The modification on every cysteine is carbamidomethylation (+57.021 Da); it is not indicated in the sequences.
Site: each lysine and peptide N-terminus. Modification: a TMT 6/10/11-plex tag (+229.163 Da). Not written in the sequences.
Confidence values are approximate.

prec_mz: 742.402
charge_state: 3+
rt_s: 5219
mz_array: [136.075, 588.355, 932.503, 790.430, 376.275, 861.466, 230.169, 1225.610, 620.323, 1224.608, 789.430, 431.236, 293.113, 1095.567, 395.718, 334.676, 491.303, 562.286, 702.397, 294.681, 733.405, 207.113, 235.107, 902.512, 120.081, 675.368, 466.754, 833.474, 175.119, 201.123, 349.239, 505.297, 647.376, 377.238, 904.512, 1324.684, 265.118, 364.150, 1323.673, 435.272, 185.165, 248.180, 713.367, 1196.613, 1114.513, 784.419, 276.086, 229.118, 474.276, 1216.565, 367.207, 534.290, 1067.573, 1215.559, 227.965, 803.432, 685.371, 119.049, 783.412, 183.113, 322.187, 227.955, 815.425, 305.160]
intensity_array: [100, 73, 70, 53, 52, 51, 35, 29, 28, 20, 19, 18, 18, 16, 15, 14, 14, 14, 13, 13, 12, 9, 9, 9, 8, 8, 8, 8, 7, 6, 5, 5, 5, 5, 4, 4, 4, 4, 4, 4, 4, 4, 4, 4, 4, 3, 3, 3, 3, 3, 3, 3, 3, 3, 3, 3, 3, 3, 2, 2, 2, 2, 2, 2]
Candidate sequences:
- FQDLGAAYEVLSNPDK [99%]
Formula: C95[13C]8H159N21[15N]2O31 | Explained intensity: 83% | Bond coverage: 15 of 15 | Protein match: DnaJ homolog shv (shv, Q9VPQ2) | Protein positions: 67-82
Ions assigned: 376.275 [y1] | 491.303 [y2] | 588.355 [y3] | 294.681 [y3^2] | 702.397 [y4] | 789.430 [y5] | 902.512 [y6] | 803.432 [y13^2] | 377.238 [b1] | 505.297 [b2] | 620.323 [b3] | 733.405 [b4] | 790.430 [b5] | 861.466 [b6] | 932.503 [b7] | 1095.567 [b8] | 1224.608 [b9] | 1323.673 [b10] | 474.276 [y2-17] | 685.371 [y4-17] | 349.239 [a1] | 833.474 [a6] | 904.512 [a7] | 1067.573 [a8] | 1196.613 [a9] | 183.113 [int LS-18] | 201.123 [int LS] | 207.113 [int AY-28] | 229.118 [int DL] | 235.107 [int AY] | 265.118 [int YE-28] | 293.113 [int YE] | 364.150 [int AYE] | 120.081 [immonium F] | 136.075 [immonium Y] | 230.169 [whole tag] | 1225.610 [b9 M+1] | 1324.684 [b10 M+1]

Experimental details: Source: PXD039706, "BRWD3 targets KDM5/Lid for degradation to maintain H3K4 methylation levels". Origin (species): Drosophila melanogaster. Experimental condition: material: embryos; time: 18-24 h after egg laying; extract: anti-HA immunoprecipitation; mixed conditions: BRWD3-HA IP and Oregon-R control IP, 3 replicates each. Enzyme: trypsin. Data were collected with HCD fragmentation on Orbitrap Fusion.